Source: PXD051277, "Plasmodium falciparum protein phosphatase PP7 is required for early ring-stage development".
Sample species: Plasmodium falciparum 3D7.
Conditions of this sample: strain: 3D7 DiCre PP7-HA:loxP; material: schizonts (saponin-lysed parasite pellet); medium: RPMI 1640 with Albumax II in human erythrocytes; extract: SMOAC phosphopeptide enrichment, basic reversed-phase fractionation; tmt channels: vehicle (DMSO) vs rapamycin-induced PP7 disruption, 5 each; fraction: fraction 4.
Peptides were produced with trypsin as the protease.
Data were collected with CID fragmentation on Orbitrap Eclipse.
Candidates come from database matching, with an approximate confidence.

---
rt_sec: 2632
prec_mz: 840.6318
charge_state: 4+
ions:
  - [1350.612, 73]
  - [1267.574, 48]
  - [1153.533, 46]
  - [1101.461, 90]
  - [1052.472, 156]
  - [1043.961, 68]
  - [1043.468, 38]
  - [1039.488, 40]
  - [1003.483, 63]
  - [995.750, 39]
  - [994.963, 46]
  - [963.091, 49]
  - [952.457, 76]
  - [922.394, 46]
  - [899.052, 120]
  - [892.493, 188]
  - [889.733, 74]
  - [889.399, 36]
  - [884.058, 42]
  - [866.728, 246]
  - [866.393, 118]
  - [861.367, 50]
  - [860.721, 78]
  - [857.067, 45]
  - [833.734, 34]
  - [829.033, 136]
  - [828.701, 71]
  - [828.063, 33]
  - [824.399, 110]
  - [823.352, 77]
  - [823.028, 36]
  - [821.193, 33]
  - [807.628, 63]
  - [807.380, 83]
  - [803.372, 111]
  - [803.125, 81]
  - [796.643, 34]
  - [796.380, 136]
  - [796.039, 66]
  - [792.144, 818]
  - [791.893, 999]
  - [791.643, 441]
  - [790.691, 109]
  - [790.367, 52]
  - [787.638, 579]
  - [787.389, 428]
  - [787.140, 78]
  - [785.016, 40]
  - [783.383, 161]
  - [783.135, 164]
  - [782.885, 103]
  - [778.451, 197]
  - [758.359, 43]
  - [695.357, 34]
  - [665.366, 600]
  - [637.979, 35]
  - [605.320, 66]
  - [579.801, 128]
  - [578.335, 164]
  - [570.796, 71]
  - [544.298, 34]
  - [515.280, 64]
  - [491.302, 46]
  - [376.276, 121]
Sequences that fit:
#1 (tmt)-TSNYEQSNNT(ph)NS(ph)K(tmt)DEHNISSDK(tmt)	0.98
Mods: a TMT 6/10/11-plex tag on the N-terminus, phosphorylation on T10, phosphorylation on S12, a TMT 6/10/11-plex tag on K13 and a TMT 6/10/11-plex tag on K22
Formula: C123[13C]12H216N35[15N]3O57P2
Theoretical neutral mass: 3358.4960 Da
Precursor error: +0.6 ppm
Explained intensity: 31%
Bonds covered: 16 of 21
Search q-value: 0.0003
Protein match: Zinc finger protein, putative (PF3D7_0308100, O77322)
Species: Plasmodium falciparum
Peak labels: 665.366 = y4; 778.451 = y5; 892.493 = y6; 578.335 = y3; 1052.472 = b14-H3PO4++; 579.801 = y8++; 376.276 = y1; 899.052 = b18+++; 824.399 = b5; 1101.461 = b14++; 807.380 = b5-NH3; 823.352 = b16+++; 952.457 = b6; 1350.612 = b10-H3PO4; 570.796 = y8-H2O++; 515.280 = y7++; 1267.574 = b9; 1153.533 = b8; 491.302 = y2; 994.963 = b13-H3PO4++; 1039.488 = b7; 637.979 = y12+++; 695.357 = b4; 544.298 = y10+++